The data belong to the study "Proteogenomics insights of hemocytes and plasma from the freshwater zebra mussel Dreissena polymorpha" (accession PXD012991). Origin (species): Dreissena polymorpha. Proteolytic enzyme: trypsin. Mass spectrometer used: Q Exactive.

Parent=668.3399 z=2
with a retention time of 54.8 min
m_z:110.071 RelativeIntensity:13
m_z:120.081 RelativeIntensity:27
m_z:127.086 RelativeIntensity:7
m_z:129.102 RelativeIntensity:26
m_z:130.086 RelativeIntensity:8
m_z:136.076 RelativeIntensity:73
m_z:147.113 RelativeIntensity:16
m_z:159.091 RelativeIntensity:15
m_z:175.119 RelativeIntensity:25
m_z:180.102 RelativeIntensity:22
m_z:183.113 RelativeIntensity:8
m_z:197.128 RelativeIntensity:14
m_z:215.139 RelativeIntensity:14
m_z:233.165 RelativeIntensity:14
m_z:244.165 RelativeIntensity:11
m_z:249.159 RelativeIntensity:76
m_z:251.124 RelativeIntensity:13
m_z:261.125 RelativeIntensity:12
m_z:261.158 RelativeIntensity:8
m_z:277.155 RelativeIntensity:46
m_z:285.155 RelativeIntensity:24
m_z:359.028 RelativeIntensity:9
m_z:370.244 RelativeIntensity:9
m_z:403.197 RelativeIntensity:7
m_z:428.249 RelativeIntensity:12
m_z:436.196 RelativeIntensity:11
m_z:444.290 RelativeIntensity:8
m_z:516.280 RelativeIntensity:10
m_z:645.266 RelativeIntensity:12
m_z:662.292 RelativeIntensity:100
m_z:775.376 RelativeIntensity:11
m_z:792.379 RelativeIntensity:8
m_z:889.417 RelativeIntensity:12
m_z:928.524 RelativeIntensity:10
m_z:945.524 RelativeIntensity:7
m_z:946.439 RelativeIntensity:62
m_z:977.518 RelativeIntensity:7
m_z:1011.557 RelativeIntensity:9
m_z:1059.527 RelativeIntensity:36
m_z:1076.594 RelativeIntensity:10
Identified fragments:
175.119 y1+ +R
436.196 y3+ +TC[+57.0215]
662.292 y5+ +PE
775.376 y6+ +I
889.417 y7+ +N
946.439 y8+ +G
1059.527 y9+ +I
277.155 b2+ +LY
645.266 y5-NH3+
249.159 a2+
285.155 int IGN
136.076 imm(Y)
Top hit: LYIGNIPETC[+57.0215]R
Confidence in the match: 99%
PTMs: carbamidomethylation on C10
Chemical formula: C58H94N16O18S
Share of listed intensity explained: 59%
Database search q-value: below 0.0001
From protein: Uncharacterized protein (DPMN_101644, A0A9D4LI39)
Residues: 26-36
Organism: Dreissena polymorpha
Residues the ladder does not order: L1-Y2, P7-E8, T9-C10